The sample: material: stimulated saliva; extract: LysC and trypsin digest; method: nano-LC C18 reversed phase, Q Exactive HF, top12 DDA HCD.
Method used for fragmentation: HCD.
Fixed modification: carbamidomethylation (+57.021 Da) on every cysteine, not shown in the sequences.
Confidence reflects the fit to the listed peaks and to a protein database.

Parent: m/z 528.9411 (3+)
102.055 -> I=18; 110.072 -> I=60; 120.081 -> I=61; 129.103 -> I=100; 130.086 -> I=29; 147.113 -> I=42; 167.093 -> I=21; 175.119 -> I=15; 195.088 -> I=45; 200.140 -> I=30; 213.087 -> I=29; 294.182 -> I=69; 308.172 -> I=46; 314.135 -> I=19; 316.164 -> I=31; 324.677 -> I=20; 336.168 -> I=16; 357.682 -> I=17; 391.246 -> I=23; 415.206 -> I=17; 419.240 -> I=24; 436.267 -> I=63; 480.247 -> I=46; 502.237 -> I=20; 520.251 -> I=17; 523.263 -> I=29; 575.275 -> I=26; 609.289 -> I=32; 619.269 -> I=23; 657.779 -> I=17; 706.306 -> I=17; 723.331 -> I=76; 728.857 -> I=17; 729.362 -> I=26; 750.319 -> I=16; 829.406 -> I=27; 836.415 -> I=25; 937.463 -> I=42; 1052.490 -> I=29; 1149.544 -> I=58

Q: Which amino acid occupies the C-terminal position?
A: K (lysine).

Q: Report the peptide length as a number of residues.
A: Length: 14 residues.

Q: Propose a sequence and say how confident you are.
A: {"KLGHPDTLNQ[Deamidated]GEFK": "98%"}

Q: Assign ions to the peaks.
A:
- y(1)-H2O, 129.103
- y(6), 723.331
- y(2), 294.182
- b(4), 436.267
- imm(F), 120.081
- imm(H), 110.072
- y(10), 1149.544
- y(4), 480.247
- int. LGH, 308.172
- int. GH, 195.088
- y(8), 937.463
- y(1), 147.113
- y(5), 609.289
- b(6)-NH3²⁺, 316.164
- precursor-NH3³⁺, 523.263
- y(1)-NH3, 130.086
- y(9), 1052.490
- int. PD, 213.087
- y(10)²⁺, 575.275
- y(13)²⁺ M+1, 729.362
- y(7), 836.415
- b(4)-NH3, 419.240
- int. GH-CO, 167.093
- b(6)²⁺, 324.677
- int. PDT, 314.135
- imm(E), 102.055
- y(6)-NH3, 706.306
- y(13)²⁺, 728.857

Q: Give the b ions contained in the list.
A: b4 and b6.

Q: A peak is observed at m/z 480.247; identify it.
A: For m/z 480.247, the assignment is y(4): the last 4 residues (GEFK), charge 1+.